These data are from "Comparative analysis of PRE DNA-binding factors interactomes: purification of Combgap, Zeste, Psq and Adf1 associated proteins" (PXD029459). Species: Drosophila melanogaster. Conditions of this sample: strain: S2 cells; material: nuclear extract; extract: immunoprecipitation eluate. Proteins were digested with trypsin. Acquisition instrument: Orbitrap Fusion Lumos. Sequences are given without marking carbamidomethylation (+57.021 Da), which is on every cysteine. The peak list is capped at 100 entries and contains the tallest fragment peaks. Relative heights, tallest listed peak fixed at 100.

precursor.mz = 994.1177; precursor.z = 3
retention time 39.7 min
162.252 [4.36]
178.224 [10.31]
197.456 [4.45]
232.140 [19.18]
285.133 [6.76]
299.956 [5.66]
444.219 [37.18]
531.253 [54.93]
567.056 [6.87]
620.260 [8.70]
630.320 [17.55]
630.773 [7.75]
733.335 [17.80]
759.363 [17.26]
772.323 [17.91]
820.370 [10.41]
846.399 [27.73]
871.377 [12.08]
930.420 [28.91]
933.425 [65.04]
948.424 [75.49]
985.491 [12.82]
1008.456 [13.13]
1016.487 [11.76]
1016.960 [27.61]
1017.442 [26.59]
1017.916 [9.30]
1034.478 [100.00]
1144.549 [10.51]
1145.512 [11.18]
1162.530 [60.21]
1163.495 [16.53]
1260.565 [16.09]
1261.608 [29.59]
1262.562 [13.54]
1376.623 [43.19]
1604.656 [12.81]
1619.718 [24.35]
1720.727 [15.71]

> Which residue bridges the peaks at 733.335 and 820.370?
With a residue mass of 87.032, serine (S) matches the gap of 87.035.

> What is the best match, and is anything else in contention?
FHSM[Oxidation]TLSQPNTTGWDVQTSSEVSPDGR (confidence 0.99)

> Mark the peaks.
{"232.140": "y2", "285.133": "b2", "444.219": "y4", "531.253": "y5", "620.260": "b5", "630.320": "y6", "733.335": "b6", "759.363": "y7", "820.370": "b7", "846.399": "y8", "930.420": "b8-H2O", "933.425": "y9", "948.424": "b8", "1008.456": "y19-NH3²⁺", "1016.960": "y19²⁺", "1017.442": "y10-NH3", "1034.478": "y10", "1145.512": "y11-NH3", "1162.530": "y11", "1260.565": "b11", "1261.608": "y12", "1376.623": "y13", "1619.718": "y15"}